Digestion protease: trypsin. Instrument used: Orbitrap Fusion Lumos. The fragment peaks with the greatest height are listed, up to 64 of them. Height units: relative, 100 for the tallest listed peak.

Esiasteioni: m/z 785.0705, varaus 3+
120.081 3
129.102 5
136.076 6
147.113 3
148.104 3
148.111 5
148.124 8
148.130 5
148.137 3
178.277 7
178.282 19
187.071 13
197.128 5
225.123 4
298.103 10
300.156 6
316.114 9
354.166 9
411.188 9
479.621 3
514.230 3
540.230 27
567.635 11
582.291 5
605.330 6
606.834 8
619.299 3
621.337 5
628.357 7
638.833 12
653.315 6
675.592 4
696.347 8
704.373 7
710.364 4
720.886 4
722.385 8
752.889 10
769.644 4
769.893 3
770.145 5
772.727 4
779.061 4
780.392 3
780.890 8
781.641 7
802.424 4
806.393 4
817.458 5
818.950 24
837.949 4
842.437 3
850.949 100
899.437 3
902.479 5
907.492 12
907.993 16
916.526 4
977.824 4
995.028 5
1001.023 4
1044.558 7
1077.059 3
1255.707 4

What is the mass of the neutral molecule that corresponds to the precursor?
Result 2352.190 Da; calc: (m/z − 1.00728) × 3.

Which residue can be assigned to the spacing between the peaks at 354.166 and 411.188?
The difference is 57.022, which corresponds to glycine (G), residue mass 57.021.

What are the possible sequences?
(-17.03)-QLEGELPVLDLPADHARPPM(+15.99)R [secure, 99%]

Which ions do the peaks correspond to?
int EG 187.071 | a2 197.128 | b2 225.123 | int EGE-H2O 298.103 | int LEG 300.156 | int EGE 316.114 | b3 354.166 | b4 411.188 | b5 540.230 | y10(2+) 582.291 | y11-CH4SO(2+) 606.834 | y11(2+) 638.833 | b6 653.315 | y12(2+) 696.347 | y19(3+) 710.364 | y13-CH4SO(2+) 720.886 | y13(2+) 752.889 | prec-H2O(3+) 779.061 | y14(2+) 802.424 | y15-CH4SO(2+) 818.950 | y15-NH3(2+) 842.437 | y15(2+) 850.949 | y16(2+) 907.492 | y16(2+) isotope 907.993